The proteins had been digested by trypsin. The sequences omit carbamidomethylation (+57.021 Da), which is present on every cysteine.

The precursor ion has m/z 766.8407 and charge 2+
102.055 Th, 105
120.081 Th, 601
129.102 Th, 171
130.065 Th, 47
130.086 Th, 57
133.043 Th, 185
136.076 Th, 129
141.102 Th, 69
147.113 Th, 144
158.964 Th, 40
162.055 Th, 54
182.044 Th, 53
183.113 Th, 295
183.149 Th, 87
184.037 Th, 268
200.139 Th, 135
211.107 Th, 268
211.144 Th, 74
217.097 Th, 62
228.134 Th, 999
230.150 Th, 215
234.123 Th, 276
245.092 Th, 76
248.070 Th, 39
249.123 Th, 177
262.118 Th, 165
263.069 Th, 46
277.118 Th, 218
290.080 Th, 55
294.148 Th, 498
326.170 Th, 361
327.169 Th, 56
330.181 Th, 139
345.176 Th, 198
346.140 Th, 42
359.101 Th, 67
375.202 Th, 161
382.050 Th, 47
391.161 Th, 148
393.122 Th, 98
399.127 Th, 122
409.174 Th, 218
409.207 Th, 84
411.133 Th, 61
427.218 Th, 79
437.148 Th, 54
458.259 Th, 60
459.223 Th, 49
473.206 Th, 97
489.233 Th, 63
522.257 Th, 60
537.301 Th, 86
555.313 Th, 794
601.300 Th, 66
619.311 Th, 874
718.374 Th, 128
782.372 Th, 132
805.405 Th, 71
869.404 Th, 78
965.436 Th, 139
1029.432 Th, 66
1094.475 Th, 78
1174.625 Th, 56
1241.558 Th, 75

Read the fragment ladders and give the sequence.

Charge 2+ and m/z 766.8407 put the neutral mass of the precursor at 1531.667 Da.

We read the y series from the C-terminus, starting from water plus a proton (19.018):
y1 147.113: +128.095 = K
y2 294.148: +147.035 = M(+15.99)
y3 409.174: +115.026 = D
y4 522.257: +113.083 = L/I
y5 619.311: +97.054 = P
y6 782.372: +163.061 = Y
y7 869.404: +87.032 = S
y8 1029.432: +160.028 = C(+57.02)
Intact peptide (MH+) less the final y ion: 503.24 = a stretch that the mass alone does not identify

Reading the b ions from the N-terminus, with a proton (1.007) as the start:
b2 228.134: +227.127 = a mass that would fit A + R, or L/I + N, or Q + V
b3 375.202: +147.068 = F

Joining the ladders at b 375.202 and y 1029.432: 129.05 = E

Combined: (227.127 Da)FECSYPLDM[+15.9949]K. These steps give only the mass of each gap. Each L may be isoleucine.

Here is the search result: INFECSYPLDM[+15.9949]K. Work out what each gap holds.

IN accounts for the 227.127 gap (calc. 227.127).
Its calculated mass is 1531.669 Da, and the precursor gives 1531.667.

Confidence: high, 99%
Fragment annotation: 147.113 [y1]; 294.148 [y2]; 409.174 [y3]; 522.257 [y4]; 619.311 [y5]; 782.372 [y6]; 869.404 [y7]; 1029.432 [y8]; 228.134 [b2]; 375.202 [b3]; 129.102 [y1-H2O]; 130.086 [y1-NH3]; 230.150 [y2-CH4SO]; 277.118 [y2-NH3]; 345.176 [y3-CH4SO]; 391.161 [y3-H2O]; 458.259 [y4-CH4SO]; 555.313 [y5-CH4SO]; 601.300 [y5-H2O]; 718.374 [y6-CH4SO]; 805.405 [y7-CH4SO]; 965.436 [y8-CH4SO]; 1094.475 [y9-CH4SO]; 211.107 [b2-NH3]; 200.139 [a2]; 183.149 [internal-PL-CO]; 211.144 [internal-PL]; 234.123 [internal-NF-CO]; 248.070 [internal-CS]; 262.118 [internal-NF]; 263.069 [internal-DM[+15.9949]]; 290.080 [internal-EC]; 326.170 [internal-PLD]; 393.122 [internal-CSY-H2O]; 411.133 [internal-CSY]; 437.148 [internal-FEC]; 473.206 [internal-PLDM[+15.9949]]; 489.233 [internal-YPLD]; 102.055 [imm. E]; 120.081 [imm. F]; 133.043 [imm. C(cam)]; 136.076 [imm. Y]